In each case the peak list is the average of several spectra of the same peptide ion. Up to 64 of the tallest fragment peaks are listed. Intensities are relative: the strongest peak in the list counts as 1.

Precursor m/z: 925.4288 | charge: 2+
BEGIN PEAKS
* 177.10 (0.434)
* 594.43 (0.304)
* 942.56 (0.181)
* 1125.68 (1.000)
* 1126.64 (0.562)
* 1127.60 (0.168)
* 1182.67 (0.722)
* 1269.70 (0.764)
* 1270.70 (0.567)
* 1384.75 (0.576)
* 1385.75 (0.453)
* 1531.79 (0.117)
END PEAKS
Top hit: GFNFDSGPSLFSGFQSR (confidence 0.90)
Calculated monoisotopic mass: 1848.8431 Da; Matched intensity: 94%; Residues the ladder does not order: G1-N3, P8-S12, G13-R17
Peak annotations: 594.43 is y5; 1125.68 is y10; 1182.67 is y11; 1269.70 is y12; 1384.75 is y13; 1531.79 is y14; 177.10 is a2; 1126.64 is y10 isotope; 1270.70 is y12 isotope; 1385.75 is y13 isotope

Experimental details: This one is from Zea mays. Fragmented using HCD. Expect fragment mass errors of up to 0.5 m/z.